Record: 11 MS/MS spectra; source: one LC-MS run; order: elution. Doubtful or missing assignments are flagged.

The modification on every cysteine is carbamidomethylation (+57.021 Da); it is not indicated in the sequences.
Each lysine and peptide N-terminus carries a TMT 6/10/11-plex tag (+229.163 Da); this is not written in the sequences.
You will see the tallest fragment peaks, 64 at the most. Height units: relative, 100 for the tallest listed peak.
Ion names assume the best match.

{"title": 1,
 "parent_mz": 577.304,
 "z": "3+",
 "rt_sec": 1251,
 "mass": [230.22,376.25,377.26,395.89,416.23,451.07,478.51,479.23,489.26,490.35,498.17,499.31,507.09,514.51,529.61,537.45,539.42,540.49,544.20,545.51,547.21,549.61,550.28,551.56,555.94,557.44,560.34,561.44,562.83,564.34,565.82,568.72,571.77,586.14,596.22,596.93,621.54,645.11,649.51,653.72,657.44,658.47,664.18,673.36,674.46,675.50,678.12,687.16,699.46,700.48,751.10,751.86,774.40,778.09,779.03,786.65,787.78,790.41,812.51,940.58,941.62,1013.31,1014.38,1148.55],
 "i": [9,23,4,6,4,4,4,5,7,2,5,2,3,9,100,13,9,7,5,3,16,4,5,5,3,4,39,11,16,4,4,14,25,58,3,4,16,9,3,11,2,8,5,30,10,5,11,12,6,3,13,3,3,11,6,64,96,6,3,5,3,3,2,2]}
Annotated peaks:
- 376.25: y1+ +K
- 489.26: y2+ +I
- 560.34: y3+ +A
- 529.61: y7++
- 416.23: b1+ +W
- 544.20: b2+ +Q
- 673.36: b3+ +E
- 774.40: b4+ +T
- 586.14: b7++ +CVD(+21.98)
- 621.54: b8++ +A
- 678.12: b9++ +I
- 377.26: y1+ M+1
- 490.35: y2+ M+1
- 561.44: y3+ M+1
- 674.46: b3+ M+1
Proposed peptide: WQETCVDAIK and a sodium ion in place of a proton (+21.982 Da), position not fixed by the fragments
Assignment confidence: good, 90%
Source protein: BAR/IMD domain-containing adapter protein 2-like 1 (BAIAP2L1, Q9UHR4)
Precursor neutral mass: 1728.890 Da

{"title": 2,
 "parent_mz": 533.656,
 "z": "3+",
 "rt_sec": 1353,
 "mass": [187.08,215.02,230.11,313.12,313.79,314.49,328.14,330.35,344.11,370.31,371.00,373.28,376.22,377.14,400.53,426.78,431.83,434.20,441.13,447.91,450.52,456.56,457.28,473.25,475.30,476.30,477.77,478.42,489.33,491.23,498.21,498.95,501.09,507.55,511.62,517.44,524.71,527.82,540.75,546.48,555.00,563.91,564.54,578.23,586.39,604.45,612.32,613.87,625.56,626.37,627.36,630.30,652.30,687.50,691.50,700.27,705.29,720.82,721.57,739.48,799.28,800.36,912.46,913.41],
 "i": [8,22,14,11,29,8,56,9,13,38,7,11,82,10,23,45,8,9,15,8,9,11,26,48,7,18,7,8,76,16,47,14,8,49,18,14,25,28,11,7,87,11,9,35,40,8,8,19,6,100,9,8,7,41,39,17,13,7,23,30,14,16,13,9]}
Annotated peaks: none made
Proposed peptide: unassigned
Precursor neutral mass: 1597.946 Da

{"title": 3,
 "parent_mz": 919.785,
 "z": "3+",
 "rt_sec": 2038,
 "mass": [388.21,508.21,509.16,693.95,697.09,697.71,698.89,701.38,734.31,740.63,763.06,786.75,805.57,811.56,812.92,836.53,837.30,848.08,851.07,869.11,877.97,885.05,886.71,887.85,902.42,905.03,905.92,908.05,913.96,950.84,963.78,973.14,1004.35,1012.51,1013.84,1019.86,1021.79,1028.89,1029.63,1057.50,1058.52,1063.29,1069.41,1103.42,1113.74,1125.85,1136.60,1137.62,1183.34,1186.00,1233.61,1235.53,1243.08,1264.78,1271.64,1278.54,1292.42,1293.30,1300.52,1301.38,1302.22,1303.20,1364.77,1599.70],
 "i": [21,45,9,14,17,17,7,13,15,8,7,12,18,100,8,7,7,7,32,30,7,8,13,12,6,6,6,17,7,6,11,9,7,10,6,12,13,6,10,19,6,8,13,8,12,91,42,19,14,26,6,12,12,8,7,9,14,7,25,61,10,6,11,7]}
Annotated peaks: none made
Proposed peptide: unidentified
Precursor neutral mass: 2756.333 Da

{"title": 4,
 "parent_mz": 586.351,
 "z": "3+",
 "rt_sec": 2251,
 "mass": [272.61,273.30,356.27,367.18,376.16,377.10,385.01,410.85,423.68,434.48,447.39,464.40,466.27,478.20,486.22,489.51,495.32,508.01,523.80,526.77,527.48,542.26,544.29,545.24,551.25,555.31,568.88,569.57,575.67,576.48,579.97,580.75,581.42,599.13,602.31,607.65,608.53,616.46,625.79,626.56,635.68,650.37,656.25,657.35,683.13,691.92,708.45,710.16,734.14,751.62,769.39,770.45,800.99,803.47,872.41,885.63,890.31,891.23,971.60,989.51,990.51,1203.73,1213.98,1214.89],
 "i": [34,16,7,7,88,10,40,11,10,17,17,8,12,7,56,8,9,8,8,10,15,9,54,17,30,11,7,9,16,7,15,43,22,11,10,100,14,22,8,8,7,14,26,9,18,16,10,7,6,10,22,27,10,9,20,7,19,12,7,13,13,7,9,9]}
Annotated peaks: none made
Proposed peptide: not identified
Precursor neutral mass: 1756.031 Da

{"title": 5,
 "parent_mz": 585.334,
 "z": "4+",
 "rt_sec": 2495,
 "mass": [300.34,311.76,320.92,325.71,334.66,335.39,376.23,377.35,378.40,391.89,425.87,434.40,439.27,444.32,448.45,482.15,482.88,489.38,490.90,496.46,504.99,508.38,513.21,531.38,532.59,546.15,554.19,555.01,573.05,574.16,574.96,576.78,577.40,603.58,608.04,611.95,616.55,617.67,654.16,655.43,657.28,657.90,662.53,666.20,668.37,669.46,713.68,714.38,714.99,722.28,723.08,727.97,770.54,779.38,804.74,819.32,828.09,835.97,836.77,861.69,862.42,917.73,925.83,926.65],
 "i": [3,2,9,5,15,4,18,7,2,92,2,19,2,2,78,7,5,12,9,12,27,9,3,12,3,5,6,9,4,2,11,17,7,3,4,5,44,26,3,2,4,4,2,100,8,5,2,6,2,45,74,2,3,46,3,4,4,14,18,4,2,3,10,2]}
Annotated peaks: none made
Proposed peptide: no confident match
Precursor neutral mass: 2337.307 Da

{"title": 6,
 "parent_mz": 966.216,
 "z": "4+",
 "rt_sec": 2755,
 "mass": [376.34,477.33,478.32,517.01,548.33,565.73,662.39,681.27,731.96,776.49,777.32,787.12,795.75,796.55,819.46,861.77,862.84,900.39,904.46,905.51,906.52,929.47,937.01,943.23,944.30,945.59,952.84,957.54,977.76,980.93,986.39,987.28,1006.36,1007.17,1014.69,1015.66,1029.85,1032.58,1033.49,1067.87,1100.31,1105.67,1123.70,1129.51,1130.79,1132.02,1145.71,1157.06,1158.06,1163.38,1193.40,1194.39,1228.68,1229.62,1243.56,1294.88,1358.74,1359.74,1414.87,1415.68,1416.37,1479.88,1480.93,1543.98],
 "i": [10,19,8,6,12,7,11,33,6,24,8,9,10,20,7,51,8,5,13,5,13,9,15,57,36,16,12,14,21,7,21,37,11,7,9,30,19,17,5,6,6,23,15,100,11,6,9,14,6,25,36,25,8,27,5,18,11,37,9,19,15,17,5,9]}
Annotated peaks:
- 376.34: y1+ +K
- 477.33: y2+ +T
- 548.33: y3+ +A
- 662.39: y4+ +N
- 776.49: y5+ +N
- 904.46: y6+ +Q
- 1032.58: y7+ +Q
- 517.01: y7++
- 1145.71: y8+ +I
- 945.59: y15++
- 1015.66: b7+
- 1130.79: b8+ +D
- 565.73: b8++
- 681.27: b10++ +MV
- 861.77: b13++ +TEM
- 943.23: b14++ +Y
- 986.39: b15++ +S
- 1193.40: b19++
- 1228.68: b20++ +A
- 1358.74: b22++ +ME
- 1243.56: b9-H2O+
- 977.76: b15-H2O++
- 1414.87: y23-H2O++ or b23++
- 478.32: y2+ M+1
- 777.32: y5+ M+1
- 905.51: y6+ M+1
- 1033.49: y7+ M+1
Proposed peptide: GVVTEYHDMVTEMYSGPCVAMEIQQNNATK isolated at M+1
Assignment confidence: firm, 99%
Elemental formula: C159[13C]8H264N40[15N]2O54S4
Monoisotopic mass: 3859.8295 Da
Source protein: Nucleoside diphosphate kinase homolog 7 (NME7, Q9Y5B8)
Precursor neutral mass: 3860.835 Da (M+1 peak)

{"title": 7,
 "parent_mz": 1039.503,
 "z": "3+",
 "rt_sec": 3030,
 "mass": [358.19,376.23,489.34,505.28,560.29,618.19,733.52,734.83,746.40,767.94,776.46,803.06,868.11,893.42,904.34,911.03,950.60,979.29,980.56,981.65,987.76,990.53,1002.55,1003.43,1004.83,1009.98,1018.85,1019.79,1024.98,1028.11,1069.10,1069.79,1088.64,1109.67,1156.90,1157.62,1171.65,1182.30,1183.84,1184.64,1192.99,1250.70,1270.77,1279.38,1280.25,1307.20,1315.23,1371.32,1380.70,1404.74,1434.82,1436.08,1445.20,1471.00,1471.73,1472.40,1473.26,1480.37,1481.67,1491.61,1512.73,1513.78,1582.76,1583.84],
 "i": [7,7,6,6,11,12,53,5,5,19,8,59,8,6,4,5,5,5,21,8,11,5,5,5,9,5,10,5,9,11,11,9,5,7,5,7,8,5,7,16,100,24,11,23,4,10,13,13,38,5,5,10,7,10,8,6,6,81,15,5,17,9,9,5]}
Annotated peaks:
- 376.23: y1+ +K
- 489.34: y2+ +L
- 560.29: y3+ +A
- 776.46: y5+ +SE
- 1404.74: y10+
- 1491.61: y11+ +S
- 746.40: y11++
- 803.06: y12++ +L
- 1018.85: y16++
- 1192.99: y19++ +CST
- 505.28: b2+ +QF
- 618.19: b3+ +L
- 733.52: b4+ +D
- 893.42: b5+ +C
- 1512.73: b11+
- 1279.38: b20++
- 1088.64: b17-H2O++
- 980.56: y7+ or b6+
- 1069.10: y17++ or b16++
- 1371.32: b22++ or y22-H2O++
- 1513.78: b11+ M+1
Proposed peptide: QFLDCSTTQSDLSLCEGFSEALK plus a sodium ion in place of a proton (+21.982 Da), site not determined
Assignment confidence: good, 90%
Source protein: Coiled-coil-helix-coiled-coil-helix domain-containing protein 10, mitochondrial (CHCHD10, Q8WYQ3)
Precursor neutral mass: 3115.487 Da

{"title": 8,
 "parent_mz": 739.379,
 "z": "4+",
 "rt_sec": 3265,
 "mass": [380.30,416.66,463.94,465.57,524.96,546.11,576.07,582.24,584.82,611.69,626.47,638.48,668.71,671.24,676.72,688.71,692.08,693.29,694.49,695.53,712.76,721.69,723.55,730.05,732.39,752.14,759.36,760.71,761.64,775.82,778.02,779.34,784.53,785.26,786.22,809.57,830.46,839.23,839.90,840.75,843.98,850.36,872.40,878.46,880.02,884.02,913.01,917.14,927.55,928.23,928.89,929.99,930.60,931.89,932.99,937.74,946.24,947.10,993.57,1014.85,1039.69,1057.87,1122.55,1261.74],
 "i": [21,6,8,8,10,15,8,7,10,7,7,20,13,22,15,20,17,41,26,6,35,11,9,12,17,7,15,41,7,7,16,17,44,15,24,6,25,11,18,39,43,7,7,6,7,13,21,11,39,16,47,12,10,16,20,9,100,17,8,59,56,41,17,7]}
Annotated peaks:
- 759.36: y6+
- 380.30: y6++
- 830.46: y7+ +A
- 927.55: y8+ +P
- 784.53: y14++
- 917.14: y16++ +HQ
- 611.69: y16+++
- 693.29: y18+++ +PF
- 779.34: b4+
- 878.46: b5+ +V
- 1122.55: b7+ +PF
- 730.05: b10++ +HQA
- 843.98: b12++ +LN(+0.98)
- 872.40: b13++ +G
- 946.24: b14++ +F
- 1014.85: b15++ +H
Proposed peptide: WEFSVPFHQALN(+0.98)GFHPAPLCTIR
Assignment confidence: good, 95%
Elemental formula: C136[13C]4H201N34[15N]O34S
Monoisotopic mass: 2953.4900 Da
Source protein: Damage-control phosphatase ARMT1 (ARMT1, Q9H993)
Precursor neutral mass: 2953.487 Da

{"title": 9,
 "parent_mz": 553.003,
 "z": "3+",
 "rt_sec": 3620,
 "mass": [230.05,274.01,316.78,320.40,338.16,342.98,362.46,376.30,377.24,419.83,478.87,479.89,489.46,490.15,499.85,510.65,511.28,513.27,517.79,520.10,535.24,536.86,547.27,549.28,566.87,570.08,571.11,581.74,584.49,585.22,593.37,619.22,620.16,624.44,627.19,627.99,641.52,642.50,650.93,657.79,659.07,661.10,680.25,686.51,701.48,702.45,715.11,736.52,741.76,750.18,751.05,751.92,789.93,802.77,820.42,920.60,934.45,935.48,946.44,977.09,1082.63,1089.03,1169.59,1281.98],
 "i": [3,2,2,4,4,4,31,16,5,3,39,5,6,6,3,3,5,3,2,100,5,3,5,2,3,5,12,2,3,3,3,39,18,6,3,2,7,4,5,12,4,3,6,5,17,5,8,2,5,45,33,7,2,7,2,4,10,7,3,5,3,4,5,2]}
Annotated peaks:
- 376.30: y1+ +K
- 489.46: y2+ +I
- 701.48: y4+ +IV
- 419.83: y5++ +D(+21.98)
- 520.10: y7++ +IS
- 584.49: y8++ +E
- 657.79: y9++ +F
- 490.15: b2+ +LF
- 619.22: b3+ +E
- 478.87: b6++ +ISD(+21.98)
- 535.24: b7++ +I
- 641.52: b9++ +VI
- 377.24: y1+ M+1
- 620.16: b3+ M+1
- 702.45: y4+ M+1
Proposed peptide: LFEISDIVIK + a sodium ion in place of a proton (+21.982 Da) (site open)
Assignment confidence: good, 90%
Source protein: Phenylalanine--tRNA ligase beta subunit (FARSB, Q9NSD9)
Precursor neutral mass: 1655.987 Da

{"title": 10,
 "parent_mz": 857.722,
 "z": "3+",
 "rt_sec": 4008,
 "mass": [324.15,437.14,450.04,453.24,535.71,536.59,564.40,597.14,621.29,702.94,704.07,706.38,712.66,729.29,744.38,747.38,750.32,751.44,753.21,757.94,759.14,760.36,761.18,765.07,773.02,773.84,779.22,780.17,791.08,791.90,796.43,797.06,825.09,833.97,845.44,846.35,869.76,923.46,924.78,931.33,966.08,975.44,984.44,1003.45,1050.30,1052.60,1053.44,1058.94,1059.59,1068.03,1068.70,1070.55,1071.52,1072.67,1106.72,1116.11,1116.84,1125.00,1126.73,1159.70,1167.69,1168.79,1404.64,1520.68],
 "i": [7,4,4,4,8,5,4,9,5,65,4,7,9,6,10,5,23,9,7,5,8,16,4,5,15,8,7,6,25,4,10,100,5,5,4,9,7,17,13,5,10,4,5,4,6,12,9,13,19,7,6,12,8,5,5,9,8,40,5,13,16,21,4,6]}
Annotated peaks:
- 324.15: y3+ +SAF
- 437.14: y4+ +L
- 1052.60: y10+
- 1167.69: y11+ +D
- 923.46: b7+
- 1070.55: b8+ +F
- 1404.64: b11+ +GNY
- 702.94: b11++
- 760.36: b12++ +D
- 924.78: b16++
- 1068.03: b18++ +TW
- 1125.00: b19++ +L
- 706.38: y6-H2O+
- 747.38: b5-H2O+
- 966.08: b17-H2O++
- 1058.94: b18-H2O++
- 1053.44: y10+ M+1
- 1071.52: b8+ M+1
Proposed peptide: EDGSFSAFGNYDPSGSTWLSAF
Assignment confidence: good, 90%
Elemental formula: C114[13C]4H160N25[15N]O39
Monoisotopic mass: 2570.1441 Da
Source protein: CD109 antigen (CD109, Q6YHK3)
Precursor neutral mass: 2570.144 Da

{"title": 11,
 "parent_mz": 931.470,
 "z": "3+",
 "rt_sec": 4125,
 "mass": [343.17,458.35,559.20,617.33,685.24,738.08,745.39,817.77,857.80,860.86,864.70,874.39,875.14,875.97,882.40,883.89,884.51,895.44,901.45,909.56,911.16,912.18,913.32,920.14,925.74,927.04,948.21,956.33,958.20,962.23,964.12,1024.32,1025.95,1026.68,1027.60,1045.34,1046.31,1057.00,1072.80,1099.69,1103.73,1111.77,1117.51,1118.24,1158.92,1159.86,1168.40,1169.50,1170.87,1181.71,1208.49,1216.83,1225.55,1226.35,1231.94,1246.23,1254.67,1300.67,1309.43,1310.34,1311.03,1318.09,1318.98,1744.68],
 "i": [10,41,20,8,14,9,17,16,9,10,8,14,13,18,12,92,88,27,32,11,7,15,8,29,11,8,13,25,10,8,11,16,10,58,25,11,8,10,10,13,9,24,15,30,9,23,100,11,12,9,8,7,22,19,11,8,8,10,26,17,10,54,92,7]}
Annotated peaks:
- 559.20: y5+
- 745.39: y7+ +GE
- 882.40: y8+ +H
- 1045.34: y9+ +Y
- 1318.98: y11+ +CL
- 1744.68: y15+
- 1111.77: y19++
- 1168.40: y20++ +I
- 1225.55: y21++ +D
- 343.17: b1+ +L
- 458.35: b2+ +D
- 738.08: b11++
- 874.39: b13++ +CL
- 956.33: b14++ +Y
- 1117.51: b17++ +HGE
- 1181.71: b19++ +GA
- 1216.83: y21-H2O++
- 817.77: y21+++ or b12++
- 1300.67: b21-H2O++ or y11-H2O+
- 925.74: precursor-H2O+++
- 1046.31: y9+ M+1
Proposed peptide: LDINLLDNVVNCLYHGEGAQQR with a sodium ion in place of a proton (+21.982 Da) (unlocalised)
Assignment confidence: good, 90%
Source protein: Exportin-1 (XPO1, O14980)
Precursor neutral mass: 2791.388 Da

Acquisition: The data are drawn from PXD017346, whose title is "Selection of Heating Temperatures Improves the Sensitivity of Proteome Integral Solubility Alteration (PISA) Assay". Source species: Homo sapiens. The sample: material: cell line lysate. The peptides come from proteins digested with trypsin. Fragment spectra were generated by CID and measured on Orbitrap Fusion. The fragment scans are low resolution (about ±0.5 m/z).